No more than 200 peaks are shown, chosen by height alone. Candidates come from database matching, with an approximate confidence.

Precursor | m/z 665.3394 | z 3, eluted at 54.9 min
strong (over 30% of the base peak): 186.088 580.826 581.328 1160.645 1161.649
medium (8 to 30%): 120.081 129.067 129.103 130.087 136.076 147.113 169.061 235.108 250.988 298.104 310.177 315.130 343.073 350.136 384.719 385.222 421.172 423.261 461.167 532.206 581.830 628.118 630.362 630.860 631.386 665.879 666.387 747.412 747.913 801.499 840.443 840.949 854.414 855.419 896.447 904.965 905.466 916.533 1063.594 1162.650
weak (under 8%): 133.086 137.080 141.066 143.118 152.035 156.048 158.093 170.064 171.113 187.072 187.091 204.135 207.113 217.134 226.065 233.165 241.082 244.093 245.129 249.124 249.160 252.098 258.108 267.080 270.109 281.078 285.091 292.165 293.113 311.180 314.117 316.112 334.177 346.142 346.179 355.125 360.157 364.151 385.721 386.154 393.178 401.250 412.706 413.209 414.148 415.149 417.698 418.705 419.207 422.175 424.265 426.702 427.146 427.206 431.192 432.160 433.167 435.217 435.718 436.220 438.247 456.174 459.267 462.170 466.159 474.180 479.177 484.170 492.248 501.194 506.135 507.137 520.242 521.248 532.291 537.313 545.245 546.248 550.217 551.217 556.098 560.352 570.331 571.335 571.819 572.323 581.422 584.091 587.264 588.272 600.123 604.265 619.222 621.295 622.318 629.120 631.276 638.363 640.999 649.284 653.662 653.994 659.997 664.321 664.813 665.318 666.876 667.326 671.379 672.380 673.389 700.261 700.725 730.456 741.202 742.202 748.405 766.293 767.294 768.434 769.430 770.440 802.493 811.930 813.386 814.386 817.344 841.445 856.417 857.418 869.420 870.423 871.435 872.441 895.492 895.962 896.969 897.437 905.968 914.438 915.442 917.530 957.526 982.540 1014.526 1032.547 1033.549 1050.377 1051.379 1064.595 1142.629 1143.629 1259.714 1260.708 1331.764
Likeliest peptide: GQEGEYAVPFDAVARSLGK 99%
Modifications: none
Chemical formula: C88H136N24O29
Precursor error: +2.9 ppm
Source protein: Docking protein 2 (DOK2, O60496)
Neutral mass: 1992.996 Da
Order not shown by the fragments: G1-Q2, Y6-A7, F10-D11, R15-L17
Annotated peaks: imm(F) at 120.081 | y1-18 at 129.103 | y1-17 at 130.087 | imm(Y) at 136.076 | imm(Y) isotope at 137.080 | internal-AV-28 at 143.118 | y1 at 147.113 | a2 at 158.093 | b2-17 at 169.061 | b2-17 isotope at 170.064 | internal-AV at 171.113 | b2 at 186.088 | internal-EG at 187.072 | b2 isotope at 187.091 | y2 at 204.135 | internal-YA-28 at 207.113 | internal-PF-28 at 217.134 | internal-YA at 235.108 | internal-PF at 245.129 | internal-QE at 258.108 | internal-EY at 293.113 | b3-17 at 298.104 | b3 at 315.130 | internal-EGE at 316.112 | internal-YAV at 334.177 | internal-EYA-18 at 346.142 | internal-GEY at 350.136 | b4-17 at 355.125 | internal-PFD at 360.157 | internal-EYA at 364.151 | y8^2 at 401.250 | internal-GEYA at 421.172 | internal-GEYA isotope at 422.175 | internal-PFDA at 431.192 | internal-EGEY at 479.177 | b5-17 at 484.170 | b5 at 501.194 | y5 at 560.352 | y11-18^2 at 571.819 | y11-18^2 isotope at 572.323 | y11^2 at 580.826 | y11^2 isotope at 581.328 | y11^2 2nd isotope at 581.830 | y12^2 at 630.362 | y12^2 isotope at 630.860 | y6 at 631.386 | y7 at 730.456 | y14^2 at 747.412 | y14^2 isotope at 747.913 | y8 at 801.499 | y15^2 at 811.930 | b8-17 at 817.344 | y16^2 at 840.443 | y16^2 isotope at 840.949 | y16^2 2nd isotope at 841.445 | y17-18^2 at 895.962 | y17-17^2 at 896.447 | y17^2 at 904.965 | y17^2 isotope at 905.466 | y17^2 2nd isotope at 905.968 | b18-18^2 at 915.442 | y10 at 1063.594 | y10 isotope at 1064.595 | y11-18 at 1142.629 | y11-17 at 1143.629 | y11 at 1160.645 | y11 isotope at 1161.649 | y11 2nd isotope at 1162.650 | y12 at 1259.714 | y12 isotope at 1260.708

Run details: Species sampled: Homo sapiens. Protein digestion was performed with trypsin. Fragmentation = HCD.